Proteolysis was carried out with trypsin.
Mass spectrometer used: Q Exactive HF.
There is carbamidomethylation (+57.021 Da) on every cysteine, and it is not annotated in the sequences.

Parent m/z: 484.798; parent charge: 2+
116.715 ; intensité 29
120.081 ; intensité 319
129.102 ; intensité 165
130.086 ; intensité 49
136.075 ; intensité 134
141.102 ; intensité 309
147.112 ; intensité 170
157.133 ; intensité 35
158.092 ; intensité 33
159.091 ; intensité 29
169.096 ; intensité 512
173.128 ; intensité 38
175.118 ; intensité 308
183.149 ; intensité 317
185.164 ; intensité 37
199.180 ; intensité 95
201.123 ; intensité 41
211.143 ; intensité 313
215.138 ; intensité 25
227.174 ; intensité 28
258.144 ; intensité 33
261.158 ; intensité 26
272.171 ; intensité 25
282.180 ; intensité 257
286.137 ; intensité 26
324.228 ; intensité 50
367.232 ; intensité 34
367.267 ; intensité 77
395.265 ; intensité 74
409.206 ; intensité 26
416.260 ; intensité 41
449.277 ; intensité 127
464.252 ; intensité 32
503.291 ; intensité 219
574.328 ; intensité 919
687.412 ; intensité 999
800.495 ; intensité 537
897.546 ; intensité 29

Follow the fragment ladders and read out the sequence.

From precursor m/z 484.798 and charge 2+, the neutral mass comes to 967.581 Da.

y ladder, read from the C-terminal end, beginning with water plus a proton (19.018):
y1 175.118: +156.100 = R
y3 416.260: +241.142 = a gap that may be L/I + Q (this step gives no order)
y4 503.291: +87.031 = S
y5 574.328: +71.037 = A
y6 687.412: +113.084 = L/I
y7 800.495: +113.083 = L/I
y8 897.546: +97.051 = P
Last y ion to MH+: 71.04 = A

We read the b series from the N-terminus, starting from a proton (1.007):
b2 169.096: +168.089 = a gap that may be A + P (this step gives no order)
b3 282.180: +113.084 = L/I
b4 395.265: +113.085 = L/I

Reading, N- to C-terminus: APLLAS{241.142}R (unresolved stretches are given as masses). Mass does not tell L from I, so L stands for either.

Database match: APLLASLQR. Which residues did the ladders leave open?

241.142 = LQ (calculated 241.143)
Total: 967.581 Da calculated, 967.581 Da from the precursor.

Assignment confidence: 0.99
Interpreted peaks:
m/z 141.102: a2
m/z 158.092: y1-NH3
m/z 169.096: b2
m/z 173.128: internal-SL-CO
m/z 175.118: y1
m/z 183.149: internal-PL-CO
m/z 199.180: internal-LL-CO
m/z 201.123: internal-SL
m/z 211.143: internal-PL
m/z 227.174: internal-LL
m/z 282.180: b3
m/z 324.228: internal-PLL
m/z 367.267: a4
m/z 395.265: b4
m/z 416.260: y3
m/z 449.277: y8++
m/z 503.291: y4
m/z 574.328: y5
m/z 687.412: y6
m/z 800.495: y7
m/z 897.546: y8